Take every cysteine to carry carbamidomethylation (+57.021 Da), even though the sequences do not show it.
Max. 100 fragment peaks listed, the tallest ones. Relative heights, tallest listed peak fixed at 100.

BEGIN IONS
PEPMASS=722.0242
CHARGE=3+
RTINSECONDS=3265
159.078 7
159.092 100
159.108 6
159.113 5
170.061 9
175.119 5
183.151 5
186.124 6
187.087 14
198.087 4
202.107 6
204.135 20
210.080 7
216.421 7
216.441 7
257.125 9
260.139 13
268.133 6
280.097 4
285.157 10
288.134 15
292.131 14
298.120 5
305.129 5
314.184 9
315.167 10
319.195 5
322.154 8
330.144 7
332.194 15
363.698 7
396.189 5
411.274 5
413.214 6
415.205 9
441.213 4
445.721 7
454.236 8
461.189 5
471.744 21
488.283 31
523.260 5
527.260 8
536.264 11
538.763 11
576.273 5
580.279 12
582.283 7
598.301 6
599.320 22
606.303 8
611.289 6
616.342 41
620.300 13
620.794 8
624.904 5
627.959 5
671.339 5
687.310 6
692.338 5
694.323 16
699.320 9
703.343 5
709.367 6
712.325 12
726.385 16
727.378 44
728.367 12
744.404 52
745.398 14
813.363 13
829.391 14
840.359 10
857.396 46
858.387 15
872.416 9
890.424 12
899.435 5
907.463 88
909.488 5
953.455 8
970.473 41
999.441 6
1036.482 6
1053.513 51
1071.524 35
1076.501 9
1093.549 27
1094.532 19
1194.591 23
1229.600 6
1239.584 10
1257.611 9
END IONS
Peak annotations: 175.119: y1 +R, 616.342: y5, 744.404: y6 +Q, 907.463: y7 +Y, 454.236: y7²⁺, 1093.549: y8 +W, 1194.591: y9 +T, 159.078: b2 +AS, 330.144: b4 +GN, 580.279: b6 +IH, 694.323: b7 +N, 857.396: b8 +Y, 970.473: b9 +L, 1071.524: b10 +T, 536.264: b10²⁺, 1257.611: b11 +W, 599.320: y5-NH3, 727.378: y6-NH3, 445.721: y7-NH3²⁺, 538.763: y8-NH3²⁺, 198.087: b3-H2O, 840.359: b8-NH3, 953.455: b9-NH3, 1053.513: b10-H2O, 527.260: b10-H2O²⁺, 1239.584: b11-H2O, 620.300: b11-H2O²⁺, 620.794: b11-NH3²⁺, 829.391: a8, 1229.600: a11, 257.125: int QQ, 260.139: int TW-CO, 285.157: int GNI, 288.134: int TW, 292.131: int YQ, 314.184: int KQG, 159.092: Imm-W
Ranking:
1. ASGNIHNYLTWYQQKQGR 99%
Precursor error: -4.7 ppm; Explained intensity: 63%; Protein: LC protein (LC, A0A0C6EL31); Location: 45-62; Organism: Mus musculus; Stretches of unproven order: A1-S2, G3-N4, I5-H6, Q14-G17

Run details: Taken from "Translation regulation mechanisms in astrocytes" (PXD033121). The sample originates from Mus musculus. The digesting enzyme was trypsin. The mass spectrometer used was Q Exactive HF, with HCD as the fragmentation method.